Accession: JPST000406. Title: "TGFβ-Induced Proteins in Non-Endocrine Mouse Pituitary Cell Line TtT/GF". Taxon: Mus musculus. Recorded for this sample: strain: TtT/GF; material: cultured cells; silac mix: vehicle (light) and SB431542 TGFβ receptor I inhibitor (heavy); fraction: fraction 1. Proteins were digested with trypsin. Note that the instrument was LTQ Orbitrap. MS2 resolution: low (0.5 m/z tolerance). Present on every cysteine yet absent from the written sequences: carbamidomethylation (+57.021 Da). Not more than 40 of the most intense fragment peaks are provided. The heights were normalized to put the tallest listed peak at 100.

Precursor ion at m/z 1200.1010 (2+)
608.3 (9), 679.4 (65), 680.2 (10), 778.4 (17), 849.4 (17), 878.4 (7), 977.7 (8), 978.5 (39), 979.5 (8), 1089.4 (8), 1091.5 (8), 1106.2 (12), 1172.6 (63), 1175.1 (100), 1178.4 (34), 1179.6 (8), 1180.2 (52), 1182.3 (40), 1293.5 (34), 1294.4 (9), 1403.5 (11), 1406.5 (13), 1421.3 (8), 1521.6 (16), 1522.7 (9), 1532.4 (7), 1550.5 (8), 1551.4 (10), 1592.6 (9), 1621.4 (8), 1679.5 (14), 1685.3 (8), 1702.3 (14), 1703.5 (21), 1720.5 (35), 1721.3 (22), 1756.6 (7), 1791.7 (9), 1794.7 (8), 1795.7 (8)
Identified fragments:
| m/z | ion |
|---|---|
| 608.3 | y5+ |
| 679.4 | y6+ +A |
| 778.4 | y7+ +V |
| 849.4 | y8+ +A |
| 978.5 | y9+ +E |
| 1091.5 | y10+ +I |
| 1178.4 | y11+ +S |
| 1293.5 | y12+ +D |
| 1406.5 | y13+ +L |
| 1521.6 | y14+ +D |
| 1592.6 | y15+ +A |
| 1679.5 | y16+ +S |
| 1794.7 | y17+ +D |
| 878.4 | b8+ |
| 1106.2 | b10+ +DL |
| 1421.3 | b13+ +DSI |
| 1550.5 | b14+ +E |
| 1621.4 | b15+ +A |
| 1720.5 | b16+ +V |
| 1791.7 | b17+ +A |
| 1089.4 | b10-NH3+ |
| 1403.5 | b13-H2O+ |
| 1532.4 | b14-H2O+ |
| 1703.5 | b16-NH3+ |
| 680.2 | y6+ iso1 |
| 979.5 | y9+ iso1 |
| 1179.6 | y11+ iso1 |
| 1294.4 | y12+ iso1 |
| 1522.7 | y14+ iso1 |
| 1551.4 | b14+ iso1 |
| 1721.3 | b16+ iso1 |
| 1795.7 | y17+ iso1 |
Matches: {"NFLTEDSADLDSIEAVANEVLK(+6)": "99%"}
Elemental formula: C97[13C]6H165N25O40; Theoretical neutral mass: 2398.1847 Da; Precursor mass error: +1.1 ppm; Cleavages seen: 13 of 21; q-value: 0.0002; Protein: Laminin subunit beta-1 (Lamb1, P02469); Location: 1509-1530; Measured neutral mass: 2398.187 Da; Residues whose order the peaks leave open: N1-E5, N18-K22